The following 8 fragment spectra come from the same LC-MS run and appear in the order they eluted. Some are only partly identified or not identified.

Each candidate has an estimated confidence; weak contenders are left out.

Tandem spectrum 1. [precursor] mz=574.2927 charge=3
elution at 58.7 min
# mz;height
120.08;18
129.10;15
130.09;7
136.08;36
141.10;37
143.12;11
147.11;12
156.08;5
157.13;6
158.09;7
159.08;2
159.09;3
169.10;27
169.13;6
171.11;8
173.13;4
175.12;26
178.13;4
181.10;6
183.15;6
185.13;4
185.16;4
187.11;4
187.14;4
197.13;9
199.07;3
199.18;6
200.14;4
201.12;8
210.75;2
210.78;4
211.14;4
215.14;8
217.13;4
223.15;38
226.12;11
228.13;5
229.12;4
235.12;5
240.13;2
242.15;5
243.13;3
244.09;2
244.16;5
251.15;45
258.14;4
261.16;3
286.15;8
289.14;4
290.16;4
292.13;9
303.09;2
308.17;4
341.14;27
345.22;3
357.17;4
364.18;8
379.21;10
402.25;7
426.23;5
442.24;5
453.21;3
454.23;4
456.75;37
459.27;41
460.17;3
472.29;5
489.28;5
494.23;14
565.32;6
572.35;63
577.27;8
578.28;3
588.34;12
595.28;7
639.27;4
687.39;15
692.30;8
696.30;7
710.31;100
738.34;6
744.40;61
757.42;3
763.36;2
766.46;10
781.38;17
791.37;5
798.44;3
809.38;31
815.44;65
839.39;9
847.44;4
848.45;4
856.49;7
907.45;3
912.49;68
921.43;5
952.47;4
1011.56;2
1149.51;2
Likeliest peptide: not identified

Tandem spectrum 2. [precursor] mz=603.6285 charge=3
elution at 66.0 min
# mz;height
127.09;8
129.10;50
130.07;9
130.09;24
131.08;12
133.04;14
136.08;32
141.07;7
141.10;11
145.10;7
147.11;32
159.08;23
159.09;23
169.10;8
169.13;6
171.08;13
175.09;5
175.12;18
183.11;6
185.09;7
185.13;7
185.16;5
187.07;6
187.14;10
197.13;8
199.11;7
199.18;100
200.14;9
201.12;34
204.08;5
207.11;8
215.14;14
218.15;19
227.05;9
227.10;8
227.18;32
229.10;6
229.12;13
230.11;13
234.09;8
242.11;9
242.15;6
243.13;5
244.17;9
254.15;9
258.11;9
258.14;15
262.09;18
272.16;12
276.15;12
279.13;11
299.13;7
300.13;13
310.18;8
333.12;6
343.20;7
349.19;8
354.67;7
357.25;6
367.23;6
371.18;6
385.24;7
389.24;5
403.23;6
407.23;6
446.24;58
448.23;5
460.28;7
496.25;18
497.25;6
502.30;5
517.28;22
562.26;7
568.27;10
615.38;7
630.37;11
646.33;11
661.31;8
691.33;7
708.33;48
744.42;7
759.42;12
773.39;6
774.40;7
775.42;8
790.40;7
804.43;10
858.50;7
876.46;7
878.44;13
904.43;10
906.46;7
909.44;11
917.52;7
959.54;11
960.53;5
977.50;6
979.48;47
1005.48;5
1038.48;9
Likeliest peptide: IISAASC[Carbamidomethyl]TTNC[Carbamidomethyl]LAPMAK
Certainty: very high
Modified residues: carbamidomethylation on C7 and carbamidomethylation on C11
Peak annotations: 129.10 [y1-H2O], 130.09 [y1-NH3], 133.04 [C(cam) immonium], 147.11 [y1], 199.18 [a2], 200.14 [y2-H2O], 201.12 [y2-NH3], 218.15 [y2], 227.18 [b2], 230.11 [int SAA], 254.15 [int ISA-H2O], 272.16 [int ISA], 300.13 [int APM], 343.20 [int ISAA], 349.19 [y3], 357.25 [a4], 367.23 [b4-H2O], 385.24 [b4], 446.24 [y4], 517.28 [y5], 630.37 [y6], 790.40 [y7], 904.43 [y8], 1005.48 [y9]

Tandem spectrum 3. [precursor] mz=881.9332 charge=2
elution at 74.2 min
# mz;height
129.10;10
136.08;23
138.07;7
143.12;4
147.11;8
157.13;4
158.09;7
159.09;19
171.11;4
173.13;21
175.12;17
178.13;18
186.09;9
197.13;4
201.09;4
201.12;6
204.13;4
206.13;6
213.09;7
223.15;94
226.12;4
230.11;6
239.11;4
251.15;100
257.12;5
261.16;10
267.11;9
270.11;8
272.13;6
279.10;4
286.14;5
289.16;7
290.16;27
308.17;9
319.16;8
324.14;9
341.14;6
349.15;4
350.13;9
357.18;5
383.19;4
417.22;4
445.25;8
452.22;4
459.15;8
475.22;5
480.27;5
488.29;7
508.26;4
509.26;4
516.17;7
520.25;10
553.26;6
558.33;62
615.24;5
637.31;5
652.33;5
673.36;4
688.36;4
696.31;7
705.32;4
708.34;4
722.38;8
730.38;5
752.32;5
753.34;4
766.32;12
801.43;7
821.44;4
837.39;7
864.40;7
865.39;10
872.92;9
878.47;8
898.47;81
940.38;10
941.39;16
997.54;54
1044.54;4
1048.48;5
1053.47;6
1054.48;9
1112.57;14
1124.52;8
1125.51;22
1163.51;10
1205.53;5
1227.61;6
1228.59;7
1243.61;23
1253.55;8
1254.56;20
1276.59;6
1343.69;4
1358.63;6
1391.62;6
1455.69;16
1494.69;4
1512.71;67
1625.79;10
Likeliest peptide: unassigned

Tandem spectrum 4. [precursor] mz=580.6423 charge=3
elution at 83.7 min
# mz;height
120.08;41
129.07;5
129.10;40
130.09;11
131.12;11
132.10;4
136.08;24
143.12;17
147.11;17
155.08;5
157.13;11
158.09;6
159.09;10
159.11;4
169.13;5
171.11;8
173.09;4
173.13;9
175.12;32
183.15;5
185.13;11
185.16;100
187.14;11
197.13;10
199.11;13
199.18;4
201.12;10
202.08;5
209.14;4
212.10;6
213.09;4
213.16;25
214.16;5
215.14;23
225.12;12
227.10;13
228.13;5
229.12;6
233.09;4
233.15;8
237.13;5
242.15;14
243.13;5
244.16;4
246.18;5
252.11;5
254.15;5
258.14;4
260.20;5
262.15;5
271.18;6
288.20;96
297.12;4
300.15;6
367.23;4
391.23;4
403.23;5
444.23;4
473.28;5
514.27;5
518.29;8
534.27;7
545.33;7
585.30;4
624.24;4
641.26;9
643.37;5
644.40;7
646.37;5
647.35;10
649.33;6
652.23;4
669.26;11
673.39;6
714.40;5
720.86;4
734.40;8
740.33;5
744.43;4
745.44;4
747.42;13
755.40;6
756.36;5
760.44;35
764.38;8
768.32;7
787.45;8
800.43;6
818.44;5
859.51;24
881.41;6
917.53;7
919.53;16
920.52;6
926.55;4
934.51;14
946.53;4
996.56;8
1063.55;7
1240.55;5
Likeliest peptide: LVSGGTDNHLMLVDLR
Certainty: low
Runners-up: IVSGGTDNHLMLVDLR (low)
Peak annotations (first sequence): 158.09 [y1-NH3], 175.12 [y1], 185.16 [a2], 202.08 [int SGG], 213.16 [b2], 271.18 [y2-NH3], 288.20 [y2], 403.23 [y3], 720.86 [y13++], 764.38 [y14++], 859.51 [y7], 881.41 [b9], 996.56 [y8]

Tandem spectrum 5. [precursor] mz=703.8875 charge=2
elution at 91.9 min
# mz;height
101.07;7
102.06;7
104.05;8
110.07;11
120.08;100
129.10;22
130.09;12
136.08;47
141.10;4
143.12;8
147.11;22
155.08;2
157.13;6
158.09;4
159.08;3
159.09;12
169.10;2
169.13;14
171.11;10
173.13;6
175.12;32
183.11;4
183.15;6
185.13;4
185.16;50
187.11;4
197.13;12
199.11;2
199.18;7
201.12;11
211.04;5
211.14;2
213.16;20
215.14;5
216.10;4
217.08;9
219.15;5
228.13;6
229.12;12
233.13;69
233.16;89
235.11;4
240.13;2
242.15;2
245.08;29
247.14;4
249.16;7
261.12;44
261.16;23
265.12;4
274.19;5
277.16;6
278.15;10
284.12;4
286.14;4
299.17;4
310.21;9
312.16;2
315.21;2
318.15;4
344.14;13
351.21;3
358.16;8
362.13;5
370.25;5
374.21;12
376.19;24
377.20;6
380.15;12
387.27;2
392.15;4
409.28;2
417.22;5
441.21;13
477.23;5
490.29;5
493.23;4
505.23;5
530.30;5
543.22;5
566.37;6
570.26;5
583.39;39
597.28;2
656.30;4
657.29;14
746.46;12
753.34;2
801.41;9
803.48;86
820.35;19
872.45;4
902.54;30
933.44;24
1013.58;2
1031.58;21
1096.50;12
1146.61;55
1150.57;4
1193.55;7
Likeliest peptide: FIDEVGYPVLVR
Certainty: very high
Modified residues: none
Peak annotations: 102.06 [E immonium], 120.08 [F immonium], 136.08 [Y immonium], 158.09 [y1-NH3], 169.13 [int PV-CO], 175.12 [y1], 185.16 [int VL-CO], 197.13 [int PV], 201.12 [int ID-CO], 213.16 [int VL], 217.08 [int DE-CO], 229.12 [int ID], 233.13 [int YP-CO], 233.16 [a2], 245.08 [int DE], 261.12 [int YP], 261.16 [b2], 274.19 [y2], 286.14 [int EVG], 310.21 [int PVL], 318.15 [int GYP], 344.14 [int DEV], 358.16 [int IDE], 370.25 [y3-NH3], 376.19 [b3], 387.27 [y3], 409.28 [int PVLV], 417.22 [int VGYP], 477.23 [a4], 505.23 [b4], 566.37 [y5-NH3], 583.39 [y5], 746.46 [y6], 803.48 [y7], 902.54 [y8], 1013.58 [y9-H2O], 1031.58 [y9], 1146.61 [y10]

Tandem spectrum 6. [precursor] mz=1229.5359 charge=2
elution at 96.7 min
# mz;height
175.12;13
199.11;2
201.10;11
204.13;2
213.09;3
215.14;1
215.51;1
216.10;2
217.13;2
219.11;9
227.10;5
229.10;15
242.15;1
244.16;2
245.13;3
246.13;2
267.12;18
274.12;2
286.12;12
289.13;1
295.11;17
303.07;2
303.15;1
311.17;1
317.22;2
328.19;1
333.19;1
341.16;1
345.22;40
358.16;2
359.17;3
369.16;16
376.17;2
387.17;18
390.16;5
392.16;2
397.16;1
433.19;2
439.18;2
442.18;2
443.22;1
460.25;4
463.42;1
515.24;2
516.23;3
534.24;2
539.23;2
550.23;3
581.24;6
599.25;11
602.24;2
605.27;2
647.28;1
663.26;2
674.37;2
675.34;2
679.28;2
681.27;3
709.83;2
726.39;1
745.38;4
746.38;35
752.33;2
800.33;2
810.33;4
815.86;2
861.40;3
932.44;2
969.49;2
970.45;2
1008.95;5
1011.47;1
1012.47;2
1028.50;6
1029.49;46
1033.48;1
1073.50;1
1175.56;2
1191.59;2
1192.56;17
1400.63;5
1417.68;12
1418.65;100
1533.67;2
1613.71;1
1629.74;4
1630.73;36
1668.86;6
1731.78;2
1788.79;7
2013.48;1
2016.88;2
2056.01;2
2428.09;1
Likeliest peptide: YMFPMGTPDPEYPADASQN[Deamidated]GIR
Certainty: very high
Modified residues: deamidation on N19
Peak annotations: 175.12 [y1], 199.11 [int TP], 201.10 [int PM-CO], 213.09 [int PD], 216.10 [int SQ], 217.13 [int FP-CO], 227.10 [int PE], 229.10 [int PM], 245.13 [int FP], 267.12 [a2], 286.12 [int PMG], 295.11 [b2], 345.22 [y3], 376.17 [int MFP], 387.17 [int PMGT], 390.16 [int PEY], 433.19 [int FPMG], 439.18 [int PDPE], 442.18 [b3], 443.22 [y4-NH3], 460.25 [y4], 539.23 [b4], 599.25 [int PMGTPD], 602.24 [int PDPEY], 675.34 [y6], 709.83 [y13++], 746.38 [y7], 810.33 [b7-H2O], 815.86 [y15++], 861.40 [y8], 932.44 [y9], 1008.95 [y19++], 1011.47 [y10-H2O], 1012.47 [y10-NH3], 1029.49 [y10], 1192.56 [y11], 1400.63 [y13-H2O], 1418.65 [y13], 1533.67 [y14], 1613.71 [y15-NH3], 1630.73 [y15], 1731.78 [y16], 1788.79 [y17], 2016.88 [y19]

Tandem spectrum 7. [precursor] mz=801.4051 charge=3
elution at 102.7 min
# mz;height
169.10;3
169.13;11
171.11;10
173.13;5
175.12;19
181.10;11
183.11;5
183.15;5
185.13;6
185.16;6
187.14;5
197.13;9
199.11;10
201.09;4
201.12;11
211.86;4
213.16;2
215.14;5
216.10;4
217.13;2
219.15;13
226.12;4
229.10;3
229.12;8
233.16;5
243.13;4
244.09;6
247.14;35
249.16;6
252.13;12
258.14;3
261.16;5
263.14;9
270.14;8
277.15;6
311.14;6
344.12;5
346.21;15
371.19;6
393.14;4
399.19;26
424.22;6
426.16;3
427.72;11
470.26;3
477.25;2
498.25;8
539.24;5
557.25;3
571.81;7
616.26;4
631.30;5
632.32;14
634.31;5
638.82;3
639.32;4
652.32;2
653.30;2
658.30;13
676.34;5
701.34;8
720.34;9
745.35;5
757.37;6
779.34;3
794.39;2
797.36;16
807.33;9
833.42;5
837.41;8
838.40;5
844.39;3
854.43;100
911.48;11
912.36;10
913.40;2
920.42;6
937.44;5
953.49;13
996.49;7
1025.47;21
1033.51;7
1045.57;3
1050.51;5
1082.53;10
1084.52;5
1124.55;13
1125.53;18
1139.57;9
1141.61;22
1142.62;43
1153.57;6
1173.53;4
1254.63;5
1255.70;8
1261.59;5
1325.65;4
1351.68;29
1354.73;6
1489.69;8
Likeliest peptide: KADGSLEPLPMHVIDTGMGFER via the M+2 peak
Certainty: moderate
Peak annotations: 175.12 [y1], 183.11 [b2-NH3], 226.12 [y3++], 399.19 [y7++], 631.30 [y11++], 638.82 [b12++], 639.32 [b12++ iso1], 701.34 [b7], 745.35 [y13++], 779.34 [y7-H2O], 797.36 [y7], 911.48 [b9], 1025.47 [y9], 1124.55 [y10], 1139.57 [b11], 1261.59 [y11], 1489.69 [y13]

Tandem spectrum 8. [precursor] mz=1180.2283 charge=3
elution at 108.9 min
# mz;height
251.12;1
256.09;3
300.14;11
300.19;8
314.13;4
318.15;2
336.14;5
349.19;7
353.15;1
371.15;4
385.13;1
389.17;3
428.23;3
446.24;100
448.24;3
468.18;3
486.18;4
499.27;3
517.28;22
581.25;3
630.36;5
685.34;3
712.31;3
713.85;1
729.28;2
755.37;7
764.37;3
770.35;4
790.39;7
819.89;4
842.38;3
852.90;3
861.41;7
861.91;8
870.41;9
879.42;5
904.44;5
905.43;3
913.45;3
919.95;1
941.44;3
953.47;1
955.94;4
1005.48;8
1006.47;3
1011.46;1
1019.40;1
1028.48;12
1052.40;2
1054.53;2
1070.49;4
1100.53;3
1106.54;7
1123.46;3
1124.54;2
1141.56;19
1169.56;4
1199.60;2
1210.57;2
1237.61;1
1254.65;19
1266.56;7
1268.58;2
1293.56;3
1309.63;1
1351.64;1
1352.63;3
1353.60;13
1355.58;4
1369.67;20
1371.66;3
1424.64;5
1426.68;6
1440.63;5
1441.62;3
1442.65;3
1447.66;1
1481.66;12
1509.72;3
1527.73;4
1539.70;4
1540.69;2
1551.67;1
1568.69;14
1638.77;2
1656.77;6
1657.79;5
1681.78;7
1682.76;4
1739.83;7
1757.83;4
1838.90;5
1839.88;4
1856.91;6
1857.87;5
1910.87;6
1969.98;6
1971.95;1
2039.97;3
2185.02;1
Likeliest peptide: TVVFNTNHDILDGTETVISGASC[Carbamidomethyl]TTNC[Carbamidomethyl]LAPMAK via the M+1 peak
Certainty: very high
Modified residues: carbamidomethylation on C23 and carbamidomethylation on C27
Peak annotations: 300.14 [int APM], 300.19 [b3], 349.19 [y3], 389.17 [int GTET], 428.23 [y4-H2O], 446.24 [y4], 517.28 [y5], 630.36 [y6], 685.34 [b12++], 713.85 [b13++], 755.37 [b14-H2O++], 764.37 [b14++], 790.39 [y7], 819.89 [b15-H2O++], 870.41 [b16-H2O++], 879.42 [b16++], 904.44 [y8], 913.45 [b8], 919.95 [b17-H2O++], 941.44 [y18++], 1005.48 [y9], 1011.46 [b9-NH3], 1028.48 [b9], 1106.54 [y10], 1124.54 [b10-NH3], 1141.56 [b10], 1237.61 [b11-NH3], 1254.65 [b11], 1266.56 [y11], 1352.63 [b12-NH3], 1353.60 [y12], 1369.67 [b12], 1424.64 [y13], 1426.68 [b13], 1481.66 [y14], 1509.72 [b14-H2O], 1527.73 [b14], 1551.67 [y15-NH3], 1568.69 [y15], 1638.77 [b15-H2O], 1656.77 [b15], 1681.78 [y16], 1739.83 [b16-H2O], 1757.83 [b16], 1838.90 [b17-H2O], 1839.88 [b17-NH3], 1856.91 [b17], 1969.98 [b18], 2039.97 [b19-NH3]

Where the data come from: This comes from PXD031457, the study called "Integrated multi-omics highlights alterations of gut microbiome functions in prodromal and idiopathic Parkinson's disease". The sample: organism: human gut metagenome; material: feces. Proteins were cut into peptides with trypsin. MS/MS acquired on Q Exactive HF.